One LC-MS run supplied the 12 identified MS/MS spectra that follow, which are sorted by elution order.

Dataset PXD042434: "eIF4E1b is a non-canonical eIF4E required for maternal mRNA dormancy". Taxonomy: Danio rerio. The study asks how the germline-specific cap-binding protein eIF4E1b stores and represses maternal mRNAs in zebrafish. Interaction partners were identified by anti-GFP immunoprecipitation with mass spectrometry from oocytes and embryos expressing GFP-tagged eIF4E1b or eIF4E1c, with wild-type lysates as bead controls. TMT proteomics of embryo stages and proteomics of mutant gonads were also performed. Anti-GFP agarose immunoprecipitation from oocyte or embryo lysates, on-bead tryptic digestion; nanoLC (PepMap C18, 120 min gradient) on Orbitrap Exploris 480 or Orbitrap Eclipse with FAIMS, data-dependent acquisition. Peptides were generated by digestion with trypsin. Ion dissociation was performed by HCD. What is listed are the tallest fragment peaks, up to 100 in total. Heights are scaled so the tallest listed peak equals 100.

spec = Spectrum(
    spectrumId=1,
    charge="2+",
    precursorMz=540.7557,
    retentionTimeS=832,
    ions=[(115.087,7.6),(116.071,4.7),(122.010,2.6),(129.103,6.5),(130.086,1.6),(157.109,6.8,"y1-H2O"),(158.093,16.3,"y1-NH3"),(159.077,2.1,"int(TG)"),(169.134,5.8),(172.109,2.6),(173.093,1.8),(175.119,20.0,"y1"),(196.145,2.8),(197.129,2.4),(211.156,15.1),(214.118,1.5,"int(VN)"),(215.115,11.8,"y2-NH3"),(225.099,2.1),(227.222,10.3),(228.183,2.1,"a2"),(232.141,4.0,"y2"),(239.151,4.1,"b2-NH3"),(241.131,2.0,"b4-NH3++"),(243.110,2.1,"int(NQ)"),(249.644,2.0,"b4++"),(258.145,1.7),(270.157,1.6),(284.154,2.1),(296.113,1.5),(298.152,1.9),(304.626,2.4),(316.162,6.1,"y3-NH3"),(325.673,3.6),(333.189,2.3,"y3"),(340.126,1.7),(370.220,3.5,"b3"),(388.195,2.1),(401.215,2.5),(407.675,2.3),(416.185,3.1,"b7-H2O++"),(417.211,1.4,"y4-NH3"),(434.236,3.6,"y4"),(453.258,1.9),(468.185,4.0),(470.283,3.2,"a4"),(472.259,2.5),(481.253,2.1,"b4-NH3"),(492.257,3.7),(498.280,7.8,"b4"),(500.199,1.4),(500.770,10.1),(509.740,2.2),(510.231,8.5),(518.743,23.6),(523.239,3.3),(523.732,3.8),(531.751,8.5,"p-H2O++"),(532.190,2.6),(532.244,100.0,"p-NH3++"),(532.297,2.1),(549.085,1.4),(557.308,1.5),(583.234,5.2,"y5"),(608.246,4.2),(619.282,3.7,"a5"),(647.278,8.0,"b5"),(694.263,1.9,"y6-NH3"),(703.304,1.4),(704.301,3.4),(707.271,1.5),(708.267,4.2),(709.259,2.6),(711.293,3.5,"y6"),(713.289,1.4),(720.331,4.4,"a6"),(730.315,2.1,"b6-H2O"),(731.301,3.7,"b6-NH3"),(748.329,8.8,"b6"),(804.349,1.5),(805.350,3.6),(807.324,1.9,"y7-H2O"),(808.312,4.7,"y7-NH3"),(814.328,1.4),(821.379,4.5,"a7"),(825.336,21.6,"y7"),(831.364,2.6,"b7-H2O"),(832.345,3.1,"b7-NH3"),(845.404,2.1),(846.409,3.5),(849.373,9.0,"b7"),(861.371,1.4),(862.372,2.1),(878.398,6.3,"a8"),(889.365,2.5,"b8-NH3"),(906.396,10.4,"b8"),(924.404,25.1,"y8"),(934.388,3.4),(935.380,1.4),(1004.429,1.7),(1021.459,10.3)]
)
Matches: {"RVNQC[+45.9877]TTGR": "90%"}

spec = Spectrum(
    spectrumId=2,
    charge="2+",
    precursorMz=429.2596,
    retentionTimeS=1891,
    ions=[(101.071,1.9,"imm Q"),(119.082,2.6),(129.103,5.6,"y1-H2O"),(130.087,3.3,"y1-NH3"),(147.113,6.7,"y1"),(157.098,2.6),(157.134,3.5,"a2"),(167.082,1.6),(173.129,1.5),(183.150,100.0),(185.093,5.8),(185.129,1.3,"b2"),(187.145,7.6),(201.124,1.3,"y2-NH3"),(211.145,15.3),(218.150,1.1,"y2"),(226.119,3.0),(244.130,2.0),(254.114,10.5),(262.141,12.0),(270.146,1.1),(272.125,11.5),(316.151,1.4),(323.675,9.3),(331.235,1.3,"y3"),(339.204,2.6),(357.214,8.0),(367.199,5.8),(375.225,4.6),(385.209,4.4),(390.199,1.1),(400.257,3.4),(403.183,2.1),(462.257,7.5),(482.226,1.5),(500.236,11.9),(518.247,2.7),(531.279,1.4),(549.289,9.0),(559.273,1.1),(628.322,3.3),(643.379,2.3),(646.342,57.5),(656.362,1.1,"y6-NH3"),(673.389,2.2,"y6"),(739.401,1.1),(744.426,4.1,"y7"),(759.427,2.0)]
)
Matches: {"IAQDVLAK": "90%"}

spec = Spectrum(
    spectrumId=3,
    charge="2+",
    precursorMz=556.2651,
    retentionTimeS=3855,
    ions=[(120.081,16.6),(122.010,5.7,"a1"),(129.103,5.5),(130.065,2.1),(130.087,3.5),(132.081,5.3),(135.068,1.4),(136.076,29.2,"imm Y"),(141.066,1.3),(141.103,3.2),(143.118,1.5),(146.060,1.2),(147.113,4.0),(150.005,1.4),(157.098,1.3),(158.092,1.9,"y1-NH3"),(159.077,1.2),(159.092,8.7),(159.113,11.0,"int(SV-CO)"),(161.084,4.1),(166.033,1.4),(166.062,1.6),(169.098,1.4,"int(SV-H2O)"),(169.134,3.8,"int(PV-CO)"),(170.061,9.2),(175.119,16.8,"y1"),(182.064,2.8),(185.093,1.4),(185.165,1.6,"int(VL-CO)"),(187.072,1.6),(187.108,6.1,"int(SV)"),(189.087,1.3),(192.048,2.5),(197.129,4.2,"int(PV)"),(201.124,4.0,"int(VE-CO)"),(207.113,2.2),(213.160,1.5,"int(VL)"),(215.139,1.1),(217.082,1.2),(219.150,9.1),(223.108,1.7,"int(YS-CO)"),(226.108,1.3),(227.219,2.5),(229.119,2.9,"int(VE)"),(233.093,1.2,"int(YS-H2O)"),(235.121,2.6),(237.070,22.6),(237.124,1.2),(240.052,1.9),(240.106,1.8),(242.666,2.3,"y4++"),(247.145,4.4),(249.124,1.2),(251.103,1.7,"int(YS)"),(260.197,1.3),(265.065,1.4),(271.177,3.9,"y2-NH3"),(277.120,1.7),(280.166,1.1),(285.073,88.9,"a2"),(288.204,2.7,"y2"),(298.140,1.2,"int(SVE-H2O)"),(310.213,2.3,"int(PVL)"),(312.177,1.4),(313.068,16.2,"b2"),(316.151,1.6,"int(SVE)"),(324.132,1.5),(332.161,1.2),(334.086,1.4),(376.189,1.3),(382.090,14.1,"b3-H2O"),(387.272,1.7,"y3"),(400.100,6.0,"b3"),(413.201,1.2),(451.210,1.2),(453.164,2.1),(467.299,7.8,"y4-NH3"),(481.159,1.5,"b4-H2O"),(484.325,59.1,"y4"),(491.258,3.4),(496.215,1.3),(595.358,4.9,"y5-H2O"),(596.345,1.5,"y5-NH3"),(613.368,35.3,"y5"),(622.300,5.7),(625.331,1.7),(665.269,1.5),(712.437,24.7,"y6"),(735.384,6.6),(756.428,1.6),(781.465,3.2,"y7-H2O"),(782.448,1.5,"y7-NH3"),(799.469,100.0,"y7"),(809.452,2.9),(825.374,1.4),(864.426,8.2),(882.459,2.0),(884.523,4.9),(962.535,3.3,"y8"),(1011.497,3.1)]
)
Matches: {"C[+45.9877]YSVEPVLR": "90%"}

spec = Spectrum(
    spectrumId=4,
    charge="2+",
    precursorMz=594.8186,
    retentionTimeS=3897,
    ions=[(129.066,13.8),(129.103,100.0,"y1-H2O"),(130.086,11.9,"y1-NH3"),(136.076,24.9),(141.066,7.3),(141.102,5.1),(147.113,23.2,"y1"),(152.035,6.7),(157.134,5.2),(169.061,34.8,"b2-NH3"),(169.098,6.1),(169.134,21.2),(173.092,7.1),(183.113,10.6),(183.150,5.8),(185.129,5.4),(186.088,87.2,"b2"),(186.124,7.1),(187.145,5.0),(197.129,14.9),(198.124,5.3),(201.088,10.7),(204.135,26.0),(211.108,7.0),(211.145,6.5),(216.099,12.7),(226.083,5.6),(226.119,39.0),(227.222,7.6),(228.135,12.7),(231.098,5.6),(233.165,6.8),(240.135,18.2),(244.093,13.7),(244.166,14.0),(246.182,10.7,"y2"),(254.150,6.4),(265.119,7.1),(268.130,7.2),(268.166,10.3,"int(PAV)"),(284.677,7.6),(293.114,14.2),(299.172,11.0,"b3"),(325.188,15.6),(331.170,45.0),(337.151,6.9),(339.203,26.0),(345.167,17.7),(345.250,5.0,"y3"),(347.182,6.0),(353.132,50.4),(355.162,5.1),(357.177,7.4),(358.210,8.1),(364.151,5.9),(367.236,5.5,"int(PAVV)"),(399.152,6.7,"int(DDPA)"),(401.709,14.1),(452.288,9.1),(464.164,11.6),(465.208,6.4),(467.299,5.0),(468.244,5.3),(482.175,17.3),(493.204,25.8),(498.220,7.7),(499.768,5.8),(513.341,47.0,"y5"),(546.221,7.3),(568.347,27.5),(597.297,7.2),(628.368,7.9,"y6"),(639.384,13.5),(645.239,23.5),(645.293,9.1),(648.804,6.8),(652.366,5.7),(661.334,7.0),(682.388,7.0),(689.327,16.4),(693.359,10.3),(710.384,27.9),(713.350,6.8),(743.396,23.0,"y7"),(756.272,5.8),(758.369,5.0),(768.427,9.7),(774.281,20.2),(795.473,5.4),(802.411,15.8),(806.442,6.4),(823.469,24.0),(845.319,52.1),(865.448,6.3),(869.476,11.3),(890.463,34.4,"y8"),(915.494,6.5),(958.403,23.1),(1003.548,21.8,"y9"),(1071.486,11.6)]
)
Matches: {"GQLFDDPAVVK": "99%"}

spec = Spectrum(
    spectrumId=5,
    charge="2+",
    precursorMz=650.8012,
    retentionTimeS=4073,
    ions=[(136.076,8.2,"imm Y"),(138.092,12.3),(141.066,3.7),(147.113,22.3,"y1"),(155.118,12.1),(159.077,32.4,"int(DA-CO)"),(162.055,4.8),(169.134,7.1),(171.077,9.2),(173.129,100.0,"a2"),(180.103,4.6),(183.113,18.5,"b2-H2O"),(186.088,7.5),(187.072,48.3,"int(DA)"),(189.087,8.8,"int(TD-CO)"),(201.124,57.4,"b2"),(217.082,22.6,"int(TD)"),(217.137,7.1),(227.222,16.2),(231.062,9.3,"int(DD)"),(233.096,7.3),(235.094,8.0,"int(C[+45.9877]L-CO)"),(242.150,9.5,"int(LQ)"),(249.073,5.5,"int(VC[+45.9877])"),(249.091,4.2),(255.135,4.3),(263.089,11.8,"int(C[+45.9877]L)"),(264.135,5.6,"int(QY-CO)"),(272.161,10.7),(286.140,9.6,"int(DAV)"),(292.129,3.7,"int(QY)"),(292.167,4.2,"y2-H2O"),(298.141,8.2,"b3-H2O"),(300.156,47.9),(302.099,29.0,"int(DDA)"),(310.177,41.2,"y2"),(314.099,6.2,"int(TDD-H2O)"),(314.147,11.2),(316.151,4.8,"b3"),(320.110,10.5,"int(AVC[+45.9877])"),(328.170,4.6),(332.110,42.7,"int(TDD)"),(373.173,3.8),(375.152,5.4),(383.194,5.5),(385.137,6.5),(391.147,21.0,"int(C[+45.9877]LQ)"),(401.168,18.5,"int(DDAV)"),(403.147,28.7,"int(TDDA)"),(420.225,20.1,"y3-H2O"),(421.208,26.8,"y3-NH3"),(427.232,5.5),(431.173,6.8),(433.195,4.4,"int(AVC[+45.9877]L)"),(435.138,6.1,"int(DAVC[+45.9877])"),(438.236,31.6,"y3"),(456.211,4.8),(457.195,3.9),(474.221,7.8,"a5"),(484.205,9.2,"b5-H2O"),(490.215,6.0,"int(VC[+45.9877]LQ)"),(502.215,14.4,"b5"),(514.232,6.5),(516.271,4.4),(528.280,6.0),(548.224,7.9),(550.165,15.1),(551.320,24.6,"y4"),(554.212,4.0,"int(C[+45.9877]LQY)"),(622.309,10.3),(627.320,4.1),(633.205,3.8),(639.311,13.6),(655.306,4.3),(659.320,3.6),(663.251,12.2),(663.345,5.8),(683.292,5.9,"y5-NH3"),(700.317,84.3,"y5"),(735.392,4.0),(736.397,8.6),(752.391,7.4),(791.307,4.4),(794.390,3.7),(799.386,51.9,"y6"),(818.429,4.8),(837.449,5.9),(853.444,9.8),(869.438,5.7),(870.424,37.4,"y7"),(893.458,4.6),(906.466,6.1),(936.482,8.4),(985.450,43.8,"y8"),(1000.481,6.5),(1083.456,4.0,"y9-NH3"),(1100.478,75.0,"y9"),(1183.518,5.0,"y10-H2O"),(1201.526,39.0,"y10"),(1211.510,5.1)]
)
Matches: {"VTDDAVC[+45.9877]LQYK": "90%"}

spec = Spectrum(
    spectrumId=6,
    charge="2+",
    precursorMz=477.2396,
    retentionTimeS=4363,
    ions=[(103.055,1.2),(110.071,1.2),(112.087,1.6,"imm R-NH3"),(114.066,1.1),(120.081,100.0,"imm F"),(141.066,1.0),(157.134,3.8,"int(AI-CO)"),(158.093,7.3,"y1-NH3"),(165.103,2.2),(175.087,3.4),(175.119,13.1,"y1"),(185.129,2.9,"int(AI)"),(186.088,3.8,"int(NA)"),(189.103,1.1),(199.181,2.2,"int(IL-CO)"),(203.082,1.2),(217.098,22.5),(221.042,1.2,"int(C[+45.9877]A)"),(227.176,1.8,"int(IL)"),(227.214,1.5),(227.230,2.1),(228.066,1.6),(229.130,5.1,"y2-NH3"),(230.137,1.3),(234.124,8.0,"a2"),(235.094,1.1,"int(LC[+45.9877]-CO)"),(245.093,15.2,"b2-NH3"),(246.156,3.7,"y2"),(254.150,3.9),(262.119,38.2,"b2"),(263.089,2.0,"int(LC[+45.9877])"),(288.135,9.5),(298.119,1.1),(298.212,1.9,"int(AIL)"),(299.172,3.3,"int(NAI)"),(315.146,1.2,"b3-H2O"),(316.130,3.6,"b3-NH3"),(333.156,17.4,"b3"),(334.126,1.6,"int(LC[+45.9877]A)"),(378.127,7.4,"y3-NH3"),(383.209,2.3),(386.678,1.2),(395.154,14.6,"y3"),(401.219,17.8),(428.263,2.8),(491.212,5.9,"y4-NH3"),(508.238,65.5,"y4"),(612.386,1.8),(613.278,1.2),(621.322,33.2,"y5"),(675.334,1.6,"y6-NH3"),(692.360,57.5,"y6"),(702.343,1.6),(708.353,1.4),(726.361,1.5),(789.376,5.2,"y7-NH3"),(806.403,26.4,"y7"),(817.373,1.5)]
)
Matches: {"FNAILC[+45.9877]AR": "90%"}

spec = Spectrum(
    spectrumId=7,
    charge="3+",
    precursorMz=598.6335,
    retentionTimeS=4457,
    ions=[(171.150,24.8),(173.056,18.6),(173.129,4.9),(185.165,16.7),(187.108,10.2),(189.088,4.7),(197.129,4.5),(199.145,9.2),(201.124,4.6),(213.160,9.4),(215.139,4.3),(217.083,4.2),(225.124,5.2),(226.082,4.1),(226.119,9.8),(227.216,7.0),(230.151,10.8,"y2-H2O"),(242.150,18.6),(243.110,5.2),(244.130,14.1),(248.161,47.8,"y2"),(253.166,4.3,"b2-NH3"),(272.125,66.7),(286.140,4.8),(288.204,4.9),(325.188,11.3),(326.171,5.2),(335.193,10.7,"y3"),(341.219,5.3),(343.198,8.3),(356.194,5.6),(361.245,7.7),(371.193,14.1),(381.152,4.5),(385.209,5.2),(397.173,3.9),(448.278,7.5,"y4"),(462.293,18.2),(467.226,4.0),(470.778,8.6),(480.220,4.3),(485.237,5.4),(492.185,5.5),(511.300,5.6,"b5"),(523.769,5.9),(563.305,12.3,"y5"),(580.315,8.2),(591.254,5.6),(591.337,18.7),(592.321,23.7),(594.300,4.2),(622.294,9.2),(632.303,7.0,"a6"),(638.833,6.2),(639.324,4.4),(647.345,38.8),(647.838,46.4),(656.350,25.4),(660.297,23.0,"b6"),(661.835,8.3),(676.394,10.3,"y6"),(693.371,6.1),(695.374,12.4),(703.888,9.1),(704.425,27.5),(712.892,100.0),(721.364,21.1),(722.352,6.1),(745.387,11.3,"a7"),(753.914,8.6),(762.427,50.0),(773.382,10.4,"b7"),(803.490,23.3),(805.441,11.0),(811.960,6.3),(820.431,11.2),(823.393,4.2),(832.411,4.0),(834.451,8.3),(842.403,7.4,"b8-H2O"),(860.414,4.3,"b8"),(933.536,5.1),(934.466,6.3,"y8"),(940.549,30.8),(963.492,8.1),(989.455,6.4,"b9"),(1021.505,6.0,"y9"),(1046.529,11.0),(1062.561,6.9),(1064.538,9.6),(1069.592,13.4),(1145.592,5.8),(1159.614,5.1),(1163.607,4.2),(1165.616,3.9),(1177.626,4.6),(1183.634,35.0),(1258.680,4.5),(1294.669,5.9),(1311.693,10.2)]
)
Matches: {"LRPSGC[+45.9877]LSEEIDLSTK": "90%"}
Probable co-eluting peptide: GDVVLQNEHVIETLTK/3 at m/z 598.99, with b2 173.056, b3 272.125, y3 361.245, b4 371.193, y4 462.293, y5 591.337, y6 704.425, y7 803.490, y8 940.549, y9 1069.592, y10 1183.634, y11 1311.693

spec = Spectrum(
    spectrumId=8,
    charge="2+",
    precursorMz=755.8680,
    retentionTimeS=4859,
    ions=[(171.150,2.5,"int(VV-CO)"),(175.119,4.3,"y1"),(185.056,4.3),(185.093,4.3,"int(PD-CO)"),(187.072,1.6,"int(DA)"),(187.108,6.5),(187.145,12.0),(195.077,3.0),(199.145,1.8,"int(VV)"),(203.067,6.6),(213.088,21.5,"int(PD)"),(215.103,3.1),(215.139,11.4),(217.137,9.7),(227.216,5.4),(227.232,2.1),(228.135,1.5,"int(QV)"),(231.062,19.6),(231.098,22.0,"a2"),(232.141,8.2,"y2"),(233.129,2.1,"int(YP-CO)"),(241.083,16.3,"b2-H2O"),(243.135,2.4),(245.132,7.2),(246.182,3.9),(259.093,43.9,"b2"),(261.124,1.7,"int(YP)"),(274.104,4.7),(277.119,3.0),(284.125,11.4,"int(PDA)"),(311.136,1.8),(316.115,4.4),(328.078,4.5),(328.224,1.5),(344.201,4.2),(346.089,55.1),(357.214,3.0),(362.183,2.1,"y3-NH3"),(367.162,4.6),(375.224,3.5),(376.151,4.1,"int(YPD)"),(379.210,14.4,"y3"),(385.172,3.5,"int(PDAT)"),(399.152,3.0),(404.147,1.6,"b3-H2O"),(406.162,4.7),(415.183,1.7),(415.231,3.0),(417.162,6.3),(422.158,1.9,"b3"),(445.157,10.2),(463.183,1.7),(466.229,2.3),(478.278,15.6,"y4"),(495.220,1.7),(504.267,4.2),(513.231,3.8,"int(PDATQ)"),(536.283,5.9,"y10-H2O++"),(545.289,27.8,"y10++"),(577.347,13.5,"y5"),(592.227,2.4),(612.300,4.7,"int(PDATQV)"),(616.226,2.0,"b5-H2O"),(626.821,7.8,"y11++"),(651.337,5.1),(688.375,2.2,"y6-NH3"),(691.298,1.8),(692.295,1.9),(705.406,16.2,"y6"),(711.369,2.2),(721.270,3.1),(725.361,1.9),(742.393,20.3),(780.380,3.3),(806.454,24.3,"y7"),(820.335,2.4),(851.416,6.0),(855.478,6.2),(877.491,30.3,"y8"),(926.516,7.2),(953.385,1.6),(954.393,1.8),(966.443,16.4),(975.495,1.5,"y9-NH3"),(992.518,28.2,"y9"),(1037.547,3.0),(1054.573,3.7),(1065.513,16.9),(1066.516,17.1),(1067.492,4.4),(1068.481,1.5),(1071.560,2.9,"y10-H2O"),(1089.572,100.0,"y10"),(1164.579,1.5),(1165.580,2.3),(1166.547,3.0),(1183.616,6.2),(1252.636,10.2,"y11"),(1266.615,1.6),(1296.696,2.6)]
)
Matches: {"EEYPDATQVVFGR": "90%"}

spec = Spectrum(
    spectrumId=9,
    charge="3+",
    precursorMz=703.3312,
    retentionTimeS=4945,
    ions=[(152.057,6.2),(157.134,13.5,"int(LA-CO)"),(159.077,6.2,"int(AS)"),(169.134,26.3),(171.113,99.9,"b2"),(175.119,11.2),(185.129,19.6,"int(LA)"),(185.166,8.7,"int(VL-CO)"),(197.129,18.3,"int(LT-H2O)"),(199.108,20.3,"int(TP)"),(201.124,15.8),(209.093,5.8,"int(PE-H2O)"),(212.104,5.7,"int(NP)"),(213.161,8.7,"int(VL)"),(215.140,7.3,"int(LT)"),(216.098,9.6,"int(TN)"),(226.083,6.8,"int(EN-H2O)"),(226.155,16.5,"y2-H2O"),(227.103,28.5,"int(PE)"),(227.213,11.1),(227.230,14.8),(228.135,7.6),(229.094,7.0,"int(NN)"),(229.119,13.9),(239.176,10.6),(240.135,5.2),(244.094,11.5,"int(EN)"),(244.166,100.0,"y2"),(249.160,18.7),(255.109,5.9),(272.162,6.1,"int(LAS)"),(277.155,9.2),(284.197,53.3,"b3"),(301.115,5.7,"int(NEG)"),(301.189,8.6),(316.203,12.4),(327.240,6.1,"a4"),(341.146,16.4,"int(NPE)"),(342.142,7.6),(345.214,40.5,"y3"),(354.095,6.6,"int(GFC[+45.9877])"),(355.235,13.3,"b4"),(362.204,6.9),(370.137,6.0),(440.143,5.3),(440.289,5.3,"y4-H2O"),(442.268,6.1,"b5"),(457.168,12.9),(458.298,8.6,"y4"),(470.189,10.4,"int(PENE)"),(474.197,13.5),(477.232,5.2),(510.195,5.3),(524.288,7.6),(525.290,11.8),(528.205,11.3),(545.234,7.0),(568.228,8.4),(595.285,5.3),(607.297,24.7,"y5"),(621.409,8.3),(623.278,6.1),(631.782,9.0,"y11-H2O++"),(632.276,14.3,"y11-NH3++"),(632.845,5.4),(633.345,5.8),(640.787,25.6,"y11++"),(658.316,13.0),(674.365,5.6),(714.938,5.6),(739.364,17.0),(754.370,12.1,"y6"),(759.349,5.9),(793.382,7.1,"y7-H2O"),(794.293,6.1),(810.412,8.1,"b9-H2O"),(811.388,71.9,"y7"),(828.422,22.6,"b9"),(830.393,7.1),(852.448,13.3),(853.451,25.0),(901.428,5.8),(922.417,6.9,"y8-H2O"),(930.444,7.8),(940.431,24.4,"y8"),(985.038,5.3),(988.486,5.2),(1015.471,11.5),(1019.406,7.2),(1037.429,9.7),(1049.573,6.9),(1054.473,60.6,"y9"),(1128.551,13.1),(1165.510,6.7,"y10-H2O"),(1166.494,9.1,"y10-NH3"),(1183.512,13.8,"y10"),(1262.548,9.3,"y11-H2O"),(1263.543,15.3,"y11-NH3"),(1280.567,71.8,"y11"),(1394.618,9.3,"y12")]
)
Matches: {"AVLASGTNNPENEGFC[+45.9877]LTPK": "90%"}

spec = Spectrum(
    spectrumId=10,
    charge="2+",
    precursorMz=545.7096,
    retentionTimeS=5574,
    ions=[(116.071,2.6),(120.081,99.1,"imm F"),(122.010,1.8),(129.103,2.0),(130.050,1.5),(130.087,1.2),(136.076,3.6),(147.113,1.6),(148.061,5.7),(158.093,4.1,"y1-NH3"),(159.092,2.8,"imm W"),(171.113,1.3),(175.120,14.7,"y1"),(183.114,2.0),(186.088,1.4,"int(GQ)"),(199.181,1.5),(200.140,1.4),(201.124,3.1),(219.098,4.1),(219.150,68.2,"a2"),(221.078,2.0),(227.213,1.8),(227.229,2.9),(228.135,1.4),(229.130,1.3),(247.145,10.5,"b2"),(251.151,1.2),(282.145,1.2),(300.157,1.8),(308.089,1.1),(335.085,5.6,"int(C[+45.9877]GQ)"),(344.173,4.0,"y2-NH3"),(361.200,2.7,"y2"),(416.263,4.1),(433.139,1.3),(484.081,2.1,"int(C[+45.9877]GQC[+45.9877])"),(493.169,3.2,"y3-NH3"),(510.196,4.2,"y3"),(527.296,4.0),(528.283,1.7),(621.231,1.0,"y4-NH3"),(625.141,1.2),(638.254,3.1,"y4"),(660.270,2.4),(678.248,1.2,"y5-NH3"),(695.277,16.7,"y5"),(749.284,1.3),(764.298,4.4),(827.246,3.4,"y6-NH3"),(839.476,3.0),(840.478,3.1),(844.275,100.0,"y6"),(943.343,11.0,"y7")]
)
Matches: {"FVC[+45.9877]GQC[+45.9877]WR": "90%"}

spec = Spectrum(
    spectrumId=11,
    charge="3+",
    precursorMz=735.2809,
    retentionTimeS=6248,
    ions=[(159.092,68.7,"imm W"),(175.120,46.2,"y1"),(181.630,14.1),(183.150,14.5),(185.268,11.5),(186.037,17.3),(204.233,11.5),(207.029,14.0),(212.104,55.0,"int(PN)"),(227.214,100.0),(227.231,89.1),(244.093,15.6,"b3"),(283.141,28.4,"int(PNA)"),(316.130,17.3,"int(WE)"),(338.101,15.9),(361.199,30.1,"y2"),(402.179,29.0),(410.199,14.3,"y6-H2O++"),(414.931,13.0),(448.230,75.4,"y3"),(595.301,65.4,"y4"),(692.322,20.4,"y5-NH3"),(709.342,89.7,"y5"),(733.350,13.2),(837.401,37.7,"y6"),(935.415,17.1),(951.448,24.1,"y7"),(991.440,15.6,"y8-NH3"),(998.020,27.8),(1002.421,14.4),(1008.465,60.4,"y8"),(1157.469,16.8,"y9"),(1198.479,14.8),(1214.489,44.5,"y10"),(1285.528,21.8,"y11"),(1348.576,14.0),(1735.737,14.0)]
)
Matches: {"AGDWEC[+45.9877]PNAGC[+45.9877]GNQNFSWR": "90%"}

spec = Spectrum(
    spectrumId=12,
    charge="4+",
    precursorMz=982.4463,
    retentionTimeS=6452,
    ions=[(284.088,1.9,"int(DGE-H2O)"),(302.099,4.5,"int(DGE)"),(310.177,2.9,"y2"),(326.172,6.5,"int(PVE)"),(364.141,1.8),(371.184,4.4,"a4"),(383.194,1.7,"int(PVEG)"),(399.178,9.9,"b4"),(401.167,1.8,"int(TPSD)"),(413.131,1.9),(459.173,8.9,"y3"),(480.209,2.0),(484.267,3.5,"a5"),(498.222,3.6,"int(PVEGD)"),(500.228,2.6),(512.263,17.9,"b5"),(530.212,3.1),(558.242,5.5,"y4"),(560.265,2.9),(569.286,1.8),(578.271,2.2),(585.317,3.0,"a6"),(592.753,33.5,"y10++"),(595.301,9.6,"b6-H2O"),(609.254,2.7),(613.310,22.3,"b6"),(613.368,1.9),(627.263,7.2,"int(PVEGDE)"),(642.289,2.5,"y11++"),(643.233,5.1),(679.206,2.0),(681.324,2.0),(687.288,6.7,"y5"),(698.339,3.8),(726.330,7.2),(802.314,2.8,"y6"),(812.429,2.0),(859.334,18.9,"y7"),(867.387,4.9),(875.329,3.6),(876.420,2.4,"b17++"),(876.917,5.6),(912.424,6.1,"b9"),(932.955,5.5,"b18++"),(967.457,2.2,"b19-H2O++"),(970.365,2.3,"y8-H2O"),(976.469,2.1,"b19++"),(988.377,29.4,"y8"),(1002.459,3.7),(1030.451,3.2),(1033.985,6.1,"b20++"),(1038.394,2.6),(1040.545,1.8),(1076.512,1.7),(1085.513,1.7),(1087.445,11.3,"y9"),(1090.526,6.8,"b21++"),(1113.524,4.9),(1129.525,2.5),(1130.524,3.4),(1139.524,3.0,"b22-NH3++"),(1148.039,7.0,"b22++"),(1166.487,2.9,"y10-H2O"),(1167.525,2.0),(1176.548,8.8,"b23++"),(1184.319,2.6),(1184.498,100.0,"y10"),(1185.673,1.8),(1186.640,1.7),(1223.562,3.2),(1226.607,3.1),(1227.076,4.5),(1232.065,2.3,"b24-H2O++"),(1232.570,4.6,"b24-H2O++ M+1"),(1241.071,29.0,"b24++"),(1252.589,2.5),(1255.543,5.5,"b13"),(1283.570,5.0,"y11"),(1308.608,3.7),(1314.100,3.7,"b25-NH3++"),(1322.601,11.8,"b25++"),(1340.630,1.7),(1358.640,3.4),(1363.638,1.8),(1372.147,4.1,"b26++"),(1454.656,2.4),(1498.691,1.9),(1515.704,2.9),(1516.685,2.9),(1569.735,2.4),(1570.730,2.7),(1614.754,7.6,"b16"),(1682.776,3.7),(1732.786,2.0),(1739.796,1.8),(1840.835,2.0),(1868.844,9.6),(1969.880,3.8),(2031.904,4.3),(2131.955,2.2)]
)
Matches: {"GHGFITPSDGGNDIFVHISDIDGEYVPVEGDEVC[+45.9877]YK": "90%"}